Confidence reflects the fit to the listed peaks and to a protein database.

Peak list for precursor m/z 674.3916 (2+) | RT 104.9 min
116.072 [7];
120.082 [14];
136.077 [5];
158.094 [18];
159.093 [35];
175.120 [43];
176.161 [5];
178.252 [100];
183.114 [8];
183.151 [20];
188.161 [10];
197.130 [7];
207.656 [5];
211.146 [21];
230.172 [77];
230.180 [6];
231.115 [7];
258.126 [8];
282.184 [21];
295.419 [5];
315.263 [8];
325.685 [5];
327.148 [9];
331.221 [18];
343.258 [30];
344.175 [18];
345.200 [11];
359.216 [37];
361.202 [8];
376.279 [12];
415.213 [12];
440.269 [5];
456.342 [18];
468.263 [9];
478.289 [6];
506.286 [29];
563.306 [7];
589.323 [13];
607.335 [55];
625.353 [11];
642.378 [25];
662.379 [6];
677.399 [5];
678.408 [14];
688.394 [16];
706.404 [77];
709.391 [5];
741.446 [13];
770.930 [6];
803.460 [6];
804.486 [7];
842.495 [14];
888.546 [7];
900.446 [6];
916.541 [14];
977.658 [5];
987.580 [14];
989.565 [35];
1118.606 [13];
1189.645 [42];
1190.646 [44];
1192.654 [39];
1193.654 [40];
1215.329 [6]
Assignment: (tmt)-EFTVPLAWR - firm, 99%
Modified residues: a TMT 6/10/11-plex tag on the N-terminus
Calculated mass: 1346.7550 Da
Share of listed intensity explained: 59%
Cleavages seen: 8 of 8
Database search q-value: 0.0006
Explained peaks: immonium F at 120.082; y1-NH3+ at 158.094; immonium W at 159.093; y1+ at 175.120; internal PL-CO at 183.151; internal VP at 197.130; internal PL at 211.146; intact tag at 230.172; internal AW at 258.126; internal PLA at 282.184; a1+ at 331.221; y2-NH3+ at 344.175; b1+ at 359.216; y2+ at 361.202; y3-NH3+ at 415.213; internal PLAW at 468.263; a2+ at 478.289; b2+ at 506.286; b3-H2O+ at 589.323; b3+ at 607.335; y5-NH3+ at 625.353; y5+ at 642.378; a4+ at 678.408; b4-H2O+ at 688.394; b4+ at 706.404; y6+ at 741.446; b5+ at 803.460; y7+ at 842.495; a6+ at 888.546; b6+ at 916.541; b7+ at 987.580; y8+ at 989.565

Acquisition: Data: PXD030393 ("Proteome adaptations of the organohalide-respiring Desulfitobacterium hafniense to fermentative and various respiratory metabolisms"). The sample material stems from Desulfitobacterium hafniense DCB-2. Sample details: strain: DCB-2; material: cells; extract: OFF-Gel peptide fraction; fraction: 06. Proteins were digested with trypsin. Fragmentation was carried out by HCD, with Orbitrap Fusion Lumos as the instrument.